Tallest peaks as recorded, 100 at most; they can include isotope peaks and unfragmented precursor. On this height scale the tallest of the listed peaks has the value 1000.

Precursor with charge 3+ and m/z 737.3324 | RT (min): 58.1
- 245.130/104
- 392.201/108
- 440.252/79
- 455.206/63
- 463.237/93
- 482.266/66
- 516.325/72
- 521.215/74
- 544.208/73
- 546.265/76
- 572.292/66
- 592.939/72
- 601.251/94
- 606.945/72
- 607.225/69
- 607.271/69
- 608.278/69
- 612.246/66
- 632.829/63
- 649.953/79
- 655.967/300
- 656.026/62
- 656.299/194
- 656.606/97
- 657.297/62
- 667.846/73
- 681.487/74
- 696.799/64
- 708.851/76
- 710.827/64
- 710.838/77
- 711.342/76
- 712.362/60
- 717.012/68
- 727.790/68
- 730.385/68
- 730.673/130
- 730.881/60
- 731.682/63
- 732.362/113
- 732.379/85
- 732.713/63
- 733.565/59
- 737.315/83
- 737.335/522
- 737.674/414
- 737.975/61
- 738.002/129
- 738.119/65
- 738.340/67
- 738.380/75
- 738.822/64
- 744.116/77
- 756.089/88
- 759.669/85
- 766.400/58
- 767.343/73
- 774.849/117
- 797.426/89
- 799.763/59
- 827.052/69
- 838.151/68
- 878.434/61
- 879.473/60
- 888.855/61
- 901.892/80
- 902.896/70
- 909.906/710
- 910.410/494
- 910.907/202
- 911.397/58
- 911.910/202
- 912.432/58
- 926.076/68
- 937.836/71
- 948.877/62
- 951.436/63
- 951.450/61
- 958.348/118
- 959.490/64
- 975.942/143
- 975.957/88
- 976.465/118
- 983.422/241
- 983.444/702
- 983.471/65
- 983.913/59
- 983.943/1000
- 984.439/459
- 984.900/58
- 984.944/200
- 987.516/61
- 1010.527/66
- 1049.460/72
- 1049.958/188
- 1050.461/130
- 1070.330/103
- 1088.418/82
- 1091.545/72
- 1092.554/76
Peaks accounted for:
mz,ion
958.348,y7
544.208,y8 2+
909.906,y15 2+
606.945,y15 3+
983.444,y16 2+
655.967,y16 3+
245.130,b2
392.201,b3
1010.527,b9
607.271,y5-H2O
737.335,parent 3+
656.299,y16 3+ iso1
737.674,parent 3+ iso1
910.410,y15 2+ iso1
910.907,y15 2+ iso2
983.943,y16 2+ iso1
984.439,y16 2+ iso2
984.944,y16 2+ iso3
Peptide call: LMFPVEHGVIEDW(+31.99)M(+15.99)AMEK
Assignment confidence: less likely, 30%
Could also be: something unlisted (more likely than not, 70%)

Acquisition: Sampled organism(s): Candidatus Lokiarchaeum ossiferum. The sample: material: formaldehyde-crosslinked cell lysate; treatment: anti-Lokiactin antibody pull-down; extract: immunoprecipitation, on-bead digest. enzyme=trypsin. Acquired on timsTOF HT.